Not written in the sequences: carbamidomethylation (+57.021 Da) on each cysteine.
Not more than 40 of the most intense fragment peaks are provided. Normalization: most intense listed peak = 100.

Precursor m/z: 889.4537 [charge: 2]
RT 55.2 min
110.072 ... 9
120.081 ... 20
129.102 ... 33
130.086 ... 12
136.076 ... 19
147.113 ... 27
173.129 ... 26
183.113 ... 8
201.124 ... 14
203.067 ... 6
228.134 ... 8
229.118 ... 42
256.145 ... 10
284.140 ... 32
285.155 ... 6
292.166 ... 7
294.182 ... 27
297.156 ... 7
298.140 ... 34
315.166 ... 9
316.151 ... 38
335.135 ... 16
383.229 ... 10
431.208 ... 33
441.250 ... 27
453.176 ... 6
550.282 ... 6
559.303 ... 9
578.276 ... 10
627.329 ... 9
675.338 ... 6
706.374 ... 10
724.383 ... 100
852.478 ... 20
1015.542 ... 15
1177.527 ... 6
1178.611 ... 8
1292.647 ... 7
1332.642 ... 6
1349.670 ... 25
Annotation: y1 +K 147.113 | y2 +F 294.182 | y3 +F 441.250 | y4 +W 627.329 | y5 +P 724.383 | y6 +K 852.478 | y7 +Y 1015.542 | y8 +Y 1178.611 | y9 +N 1292.647 | y10 +G 1349.670 | y10(2+) 675.338 | b2 +LN(+0.98) 229.118 | b3 +S 316.151 | y1-H2O 129.102 | y1-NH3 130.086 | y10-NH3 1332.642 | b3-H2O 298.140 | a2 201.124 | internal N(+0.98)S 203.067 | internal PW-CO 256.145 | internal PW 284.140 | internal IGN 285.155 | internal YK 292.166 | internal GNY 335.135 | internal PWF 431.208 | internal KPWF 559.303 | internal PWFF 578.276 | imm(F) 120.081 | imm(Y) 136.076
Candidate: LN(+0.98)SIGNYYKPWFFK (98%)
Modified residues: deamidation on N2
Bonds covered: 12 of 13
Species: Homo sapiens
Measured neutral mass: 1776.893 Da
Order taken from the database: L1-N2

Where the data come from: The sample material stems from Homo sapiens. Sample details: clinical group: histologically normal; time: fetal; material: testis; extract: SDS-PAGE gel protein fractionation; method: gel fractionation, LTQ Orbitrap Velos; fraction: 11. For digestion, trypsin was used. MS2 fragmentation method: HCD.